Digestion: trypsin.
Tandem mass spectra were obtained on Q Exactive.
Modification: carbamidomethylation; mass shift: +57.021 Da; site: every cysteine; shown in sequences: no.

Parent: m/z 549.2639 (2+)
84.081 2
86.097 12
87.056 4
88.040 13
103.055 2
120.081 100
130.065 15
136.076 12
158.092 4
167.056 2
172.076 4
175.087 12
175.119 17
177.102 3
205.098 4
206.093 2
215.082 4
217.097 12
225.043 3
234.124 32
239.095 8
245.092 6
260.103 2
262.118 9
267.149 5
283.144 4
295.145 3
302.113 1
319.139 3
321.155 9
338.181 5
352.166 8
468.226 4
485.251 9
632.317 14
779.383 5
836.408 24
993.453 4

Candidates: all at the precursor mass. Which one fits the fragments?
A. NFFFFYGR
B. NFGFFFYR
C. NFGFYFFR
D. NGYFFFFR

Which one? B, NFGFFFYR. The counts of b and y ions that match are 3 for A, 8 for B, 6 for C and 1 for D.

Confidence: 99%
Fragment matches:
87.056	a1
120.081	imm F
136.076	imm Y
158.092	y1-NH3
175.119	y1
177.102	int. FG-CO
205.098	int. FG
234.124	a2
245.092	b2-NH3
262.118	b2
267.149	int. FF-CO
295.145	int. FF
302.113	b3-NH3
319.139	b3
321.155	y2-NH3
338.181	y2
352.166	int. FGF
468.226	y3-NH3
485.251	y3
632.317	y4
779.383	y5
836.408	y6